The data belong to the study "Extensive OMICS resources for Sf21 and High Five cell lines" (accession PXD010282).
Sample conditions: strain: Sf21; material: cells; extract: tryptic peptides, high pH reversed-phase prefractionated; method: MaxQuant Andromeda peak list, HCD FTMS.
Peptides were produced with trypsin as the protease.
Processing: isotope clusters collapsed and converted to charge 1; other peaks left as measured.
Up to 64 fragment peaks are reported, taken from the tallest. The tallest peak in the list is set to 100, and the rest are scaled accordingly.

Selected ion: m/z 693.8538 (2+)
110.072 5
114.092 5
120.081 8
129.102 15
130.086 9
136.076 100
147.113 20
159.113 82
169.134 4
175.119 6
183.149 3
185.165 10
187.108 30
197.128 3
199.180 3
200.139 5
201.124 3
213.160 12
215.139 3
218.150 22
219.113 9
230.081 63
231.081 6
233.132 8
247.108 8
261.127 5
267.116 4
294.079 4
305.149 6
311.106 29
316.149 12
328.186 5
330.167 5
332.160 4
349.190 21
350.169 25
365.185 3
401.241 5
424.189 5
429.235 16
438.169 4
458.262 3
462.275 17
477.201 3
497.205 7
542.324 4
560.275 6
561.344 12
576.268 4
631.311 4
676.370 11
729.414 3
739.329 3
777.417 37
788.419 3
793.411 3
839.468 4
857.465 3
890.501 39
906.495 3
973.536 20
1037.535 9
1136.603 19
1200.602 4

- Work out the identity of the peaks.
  {"y1 +K": 147.113, "y2 +A": 218.150, "y3 +M": 349.190, "y4 +L": 462.275, "y5 +V": 561.344, "y6 +D": 676.370, "y7 +T": 777.417, "y8 +I": 890.501, "y9 +M[Oxidation]": 1037.535, "y10 +Y": 1200.602, "b2 +SV": 187.108, "b3 +Y": 350.169, "b4 +M[Oxidation]": 497.205, "y1-H2O": 129.102, "y1-NH3": 130.086, "y2-H2O": 200.139, "y2-NH3": 201.124, "y9-CH4SO": 973.536, "y10-CH4SO": 1136.603, "b3-H2O": 332.160, "a2": 159.113, "internal-VL-CO": 185.165, "internal-IT-H2O": 197.128, "internal-VL": 213.160, "internal-IT": 215.139, "internal-M[Oxidation]I-CO": 233.132, "internal-M[Oxidation]I": 261.127, "internal-YM[Oxidation]": 311.106, "internal-TDV": 316.149, "internal-DVL": 328.186, "internal-ITD": 330.167, "internal-YM[Oxidation]I": 424.189, "internal-ITDV": 429.235, "internal-M[Oxidation]ITD": 477.201, "Y immonium": 136.076}

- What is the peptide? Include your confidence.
  SVYM[Oxidation]ITDVLMAK
Probability: 0.99